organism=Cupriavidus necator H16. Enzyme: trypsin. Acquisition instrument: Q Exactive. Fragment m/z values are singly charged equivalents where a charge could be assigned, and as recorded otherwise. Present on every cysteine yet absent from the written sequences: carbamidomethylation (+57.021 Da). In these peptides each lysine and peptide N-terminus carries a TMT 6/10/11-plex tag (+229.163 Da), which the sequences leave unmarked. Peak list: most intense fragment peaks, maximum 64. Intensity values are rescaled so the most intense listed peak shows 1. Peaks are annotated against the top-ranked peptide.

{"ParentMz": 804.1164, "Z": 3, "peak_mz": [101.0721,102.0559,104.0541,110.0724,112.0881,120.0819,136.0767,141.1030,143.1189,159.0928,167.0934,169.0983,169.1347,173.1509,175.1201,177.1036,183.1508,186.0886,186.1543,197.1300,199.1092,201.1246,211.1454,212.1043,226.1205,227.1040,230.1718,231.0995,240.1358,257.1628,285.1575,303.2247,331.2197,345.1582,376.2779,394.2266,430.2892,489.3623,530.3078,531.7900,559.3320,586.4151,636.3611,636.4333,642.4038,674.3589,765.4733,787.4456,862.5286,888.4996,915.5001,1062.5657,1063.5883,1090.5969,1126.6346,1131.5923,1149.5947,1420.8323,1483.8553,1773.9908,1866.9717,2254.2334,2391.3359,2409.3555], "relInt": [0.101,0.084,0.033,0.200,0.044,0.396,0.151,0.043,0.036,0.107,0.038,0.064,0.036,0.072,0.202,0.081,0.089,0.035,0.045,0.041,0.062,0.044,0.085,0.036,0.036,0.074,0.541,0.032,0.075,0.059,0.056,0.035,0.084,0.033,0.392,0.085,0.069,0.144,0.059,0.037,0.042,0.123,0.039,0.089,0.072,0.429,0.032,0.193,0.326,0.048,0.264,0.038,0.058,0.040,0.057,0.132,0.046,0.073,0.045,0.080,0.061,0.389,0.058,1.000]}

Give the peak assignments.
  101.0721 Imm-Q
  102.0559 Imm-E
  120.0819 Imm-F
  230.1718 tag ion
  376.2779 y1
  430.2892 b2
  489.3623 y2
  559.3320 b3
  636.4333 y3
  674.3589 b4
  765.4733 y4
  787.4456 b5
  862.5286 y5
  915.5001 b6
  1062.5657 b7
  1131.5923 b8-H2O
  1149.5947 b8

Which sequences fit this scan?
SLEDLQFSVVSNPEFLK
Certainty: very high
Runners-up: none

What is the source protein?
UDP-glucose 6-dehydrogenase (ugd, Q0KDH2), residues 142 to 158.

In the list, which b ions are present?
b2, b3, b4, b5, b6, b7 and b8.

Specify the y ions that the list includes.
y1, y2, y3, y4 and y5.

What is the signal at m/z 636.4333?
The peak at m/z 636.4333 belongs to y3, i.e. the last 3 residues (FLK), charge 1+.